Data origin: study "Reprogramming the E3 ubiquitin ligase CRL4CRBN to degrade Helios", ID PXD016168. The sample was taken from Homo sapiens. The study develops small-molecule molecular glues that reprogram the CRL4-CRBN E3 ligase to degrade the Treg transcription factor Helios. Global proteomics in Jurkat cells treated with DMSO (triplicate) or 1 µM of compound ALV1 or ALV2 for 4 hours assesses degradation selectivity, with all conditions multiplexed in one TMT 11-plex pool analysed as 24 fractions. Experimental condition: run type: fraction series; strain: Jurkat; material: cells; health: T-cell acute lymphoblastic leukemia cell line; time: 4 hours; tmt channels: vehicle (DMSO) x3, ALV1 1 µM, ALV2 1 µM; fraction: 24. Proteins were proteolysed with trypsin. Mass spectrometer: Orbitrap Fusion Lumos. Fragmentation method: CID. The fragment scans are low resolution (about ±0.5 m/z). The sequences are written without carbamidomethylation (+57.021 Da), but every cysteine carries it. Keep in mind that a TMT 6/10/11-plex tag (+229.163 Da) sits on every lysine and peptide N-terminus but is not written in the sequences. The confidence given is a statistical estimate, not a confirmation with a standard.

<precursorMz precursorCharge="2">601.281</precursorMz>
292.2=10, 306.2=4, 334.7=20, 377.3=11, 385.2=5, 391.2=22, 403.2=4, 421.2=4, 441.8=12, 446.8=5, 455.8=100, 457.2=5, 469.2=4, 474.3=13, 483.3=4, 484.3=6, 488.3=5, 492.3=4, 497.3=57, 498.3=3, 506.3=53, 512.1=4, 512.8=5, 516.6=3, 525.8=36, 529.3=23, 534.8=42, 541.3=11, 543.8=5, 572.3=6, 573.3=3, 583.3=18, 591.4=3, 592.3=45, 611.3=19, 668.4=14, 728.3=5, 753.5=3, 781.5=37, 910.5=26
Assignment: EDHGLETGD - 0.99
Formula: C46[13C]4H77N12[15N]O21
Monoisotopic mass: 1200.5462 Da
Share of listed intensity explained: 67%
Cleavages seen: 7 of 8
Taxon: Homo sapiens
Observed mass: 1200.547 Da
Stretches of unproven order: E1-D2
Fragment ions:
292.2=10 [y3+], 306.2=4 [unassigned], 334.7=20 [b4++], 377.3=11 [unassigned], 385.2=5 [unassigned], 391.2=22 [b5++], 403.2=4 [y4-H2O+], 421.2=4 [y4+], 441.8=12 [unassigned], 446.8=5 [unassigned], 455.8=100 [b6++], 457.2=5 [b2-NH3+], 469.2=4 [unassigned], 474.3=13 [b2+], 483.3=4 [unassigned], 484.3=6 [unassigned], 488.3=5 [unassigned], 492.3=4 [unassigned], 497.3=57 [unassigned], 498.3=3 [unassigned], 506.3=53 [b7++], 512.1=4 [unassigned], 512.8=5 [unassigned], 516.6=3 [unassigned], 525.8=36 [unassigned], 529.3=23 [unassigned], 534.8=42 [b8++], 541.3=11 [unassigned], 543.8=5 [unassigned], 572.3=6 [unassigned], 573.3=3 [unassigned], 583.3=18 [a3+], 591.4=3 [y6+], 592.3=45 [precursor-H2O++], 611.3=19 [b3+], 668.4=14 [b4+], 728.3=5 [y7+], 753.5=3 [a5+], 781.5=37 [b5+], 910.5=26 [b6+]